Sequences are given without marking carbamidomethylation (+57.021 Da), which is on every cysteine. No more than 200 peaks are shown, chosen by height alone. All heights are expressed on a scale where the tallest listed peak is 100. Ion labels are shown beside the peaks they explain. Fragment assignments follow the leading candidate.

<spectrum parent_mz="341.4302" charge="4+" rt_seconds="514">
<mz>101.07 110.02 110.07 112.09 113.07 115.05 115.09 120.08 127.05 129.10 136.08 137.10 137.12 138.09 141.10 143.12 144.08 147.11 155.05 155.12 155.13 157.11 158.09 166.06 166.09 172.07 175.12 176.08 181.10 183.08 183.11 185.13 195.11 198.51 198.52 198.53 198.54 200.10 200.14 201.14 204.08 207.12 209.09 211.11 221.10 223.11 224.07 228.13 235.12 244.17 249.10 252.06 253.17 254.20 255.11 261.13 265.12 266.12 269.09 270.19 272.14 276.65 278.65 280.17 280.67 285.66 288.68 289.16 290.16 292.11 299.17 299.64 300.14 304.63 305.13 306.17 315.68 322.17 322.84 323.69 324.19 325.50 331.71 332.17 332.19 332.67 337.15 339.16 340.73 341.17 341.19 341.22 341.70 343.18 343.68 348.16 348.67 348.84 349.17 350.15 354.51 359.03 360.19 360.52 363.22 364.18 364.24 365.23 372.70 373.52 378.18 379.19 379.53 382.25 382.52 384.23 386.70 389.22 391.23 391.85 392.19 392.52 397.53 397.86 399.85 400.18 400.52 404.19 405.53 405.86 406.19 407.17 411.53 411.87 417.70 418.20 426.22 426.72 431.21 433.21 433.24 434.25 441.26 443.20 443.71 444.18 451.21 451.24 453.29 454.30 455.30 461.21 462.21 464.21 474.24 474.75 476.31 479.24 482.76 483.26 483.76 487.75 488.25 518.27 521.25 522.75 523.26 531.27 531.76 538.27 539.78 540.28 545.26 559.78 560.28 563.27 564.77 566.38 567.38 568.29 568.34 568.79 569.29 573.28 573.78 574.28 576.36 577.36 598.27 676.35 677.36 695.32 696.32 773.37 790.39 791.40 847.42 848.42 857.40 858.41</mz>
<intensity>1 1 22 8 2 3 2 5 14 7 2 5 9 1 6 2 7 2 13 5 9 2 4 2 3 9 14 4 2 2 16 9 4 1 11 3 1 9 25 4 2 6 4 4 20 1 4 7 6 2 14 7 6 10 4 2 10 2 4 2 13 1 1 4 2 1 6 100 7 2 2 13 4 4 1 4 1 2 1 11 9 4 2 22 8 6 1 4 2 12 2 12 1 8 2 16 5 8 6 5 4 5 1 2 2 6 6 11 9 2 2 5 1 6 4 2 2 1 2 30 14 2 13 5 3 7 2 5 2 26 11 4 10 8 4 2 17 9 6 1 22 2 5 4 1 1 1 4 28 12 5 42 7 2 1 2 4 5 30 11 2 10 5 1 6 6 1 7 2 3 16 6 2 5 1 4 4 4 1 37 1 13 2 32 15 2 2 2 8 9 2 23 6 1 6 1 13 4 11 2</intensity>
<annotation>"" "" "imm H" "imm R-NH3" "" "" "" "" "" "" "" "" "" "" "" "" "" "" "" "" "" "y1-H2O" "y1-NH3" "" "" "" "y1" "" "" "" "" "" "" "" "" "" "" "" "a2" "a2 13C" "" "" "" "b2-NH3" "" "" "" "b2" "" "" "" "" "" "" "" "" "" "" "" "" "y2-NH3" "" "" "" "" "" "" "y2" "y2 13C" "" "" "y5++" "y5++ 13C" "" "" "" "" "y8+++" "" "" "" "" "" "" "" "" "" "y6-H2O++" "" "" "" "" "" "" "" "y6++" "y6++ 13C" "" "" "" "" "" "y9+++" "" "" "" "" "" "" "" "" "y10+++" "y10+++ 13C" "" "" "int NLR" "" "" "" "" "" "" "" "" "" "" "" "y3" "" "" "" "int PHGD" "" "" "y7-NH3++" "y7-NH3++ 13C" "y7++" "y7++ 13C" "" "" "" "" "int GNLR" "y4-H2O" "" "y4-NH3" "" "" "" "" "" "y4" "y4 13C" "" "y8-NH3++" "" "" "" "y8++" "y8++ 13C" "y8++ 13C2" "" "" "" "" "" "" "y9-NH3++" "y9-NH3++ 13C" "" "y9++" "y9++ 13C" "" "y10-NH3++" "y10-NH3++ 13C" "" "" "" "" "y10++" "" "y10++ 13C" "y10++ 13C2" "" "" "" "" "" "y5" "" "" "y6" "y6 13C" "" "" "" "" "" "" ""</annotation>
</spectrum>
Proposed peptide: LNGNLRPHGDNR
Reliability: 0.99
Next best: none close
Mods: none | Calculated mass: 1361.6912 Da | Share of listed intensity explained: 38% | Taxon: Homo sapiens | Precursor neutral mass: 1361.692 Da | Residues whose order the peaks leave open: L1-N2

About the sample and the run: Organism(s): Homo sapiens. Sample conditions: strain: HEK293; material: cells; extract: total proteome; method: SILAC labelling; fraction: 04. The proteins underwent trypsin digestion. MS2 fragmentation method: HCD.